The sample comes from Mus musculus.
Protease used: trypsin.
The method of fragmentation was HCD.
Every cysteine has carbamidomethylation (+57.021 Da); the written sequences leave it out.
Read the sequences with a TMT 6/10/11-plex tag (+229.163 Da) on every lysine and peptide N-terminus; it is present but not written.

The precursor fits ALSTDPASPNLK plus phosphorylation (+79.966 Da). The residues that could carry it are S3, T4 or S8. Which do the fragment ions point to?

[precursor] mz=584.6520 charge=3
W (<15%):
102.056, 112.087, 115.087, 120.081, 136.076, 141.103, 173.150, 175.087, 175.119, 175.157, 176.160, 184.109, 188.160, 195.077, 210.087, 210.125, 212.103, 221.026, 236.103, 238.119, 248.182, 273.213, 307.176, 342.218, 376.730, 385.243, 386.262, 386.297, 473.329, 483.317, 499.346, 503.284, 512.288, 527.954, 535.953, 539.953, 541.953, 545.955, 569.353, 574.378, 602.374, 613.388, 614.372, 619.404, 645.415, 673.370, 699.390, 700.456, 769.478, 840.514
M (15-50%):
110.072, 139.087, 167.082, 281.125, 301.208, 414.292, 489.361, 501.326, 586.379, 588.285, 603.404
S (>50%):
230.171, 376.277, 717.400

For b4 at 602.374 and b5 at 717.400, S8 gives a match and placement on T4 gives none. The ion evidence from b3 at 501.326, b4 at 602.374 and b5 at 717.400 matches a modified S8 and not a modification on S3. Assigned site S8: ALSTDPAS[+79.9663]PNLK.

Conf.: firm, 99%
Peak identities:
PN-CO internal: 184.109
PN internal: 212.103
cleaved tag: 230.171
a1: 273.213
b1: 301.208
y4-NH3²⁺: 342.218
y1: 376.277
y5-H3PO4²⁺: 385.243
a2: 386.297
b2: 414.292
a3: 473.329
b3-H2O: 483.317
y2: 489.361
b3: 501.326
a4: 574.378
y3-NH3: 586.379
b4: 602.374
y3: 603.404
b5-H2O: 699.390
y4: 700.456
b5: 717.400
y5-H3PO4: 769.478
y6-H3PO4: 840.514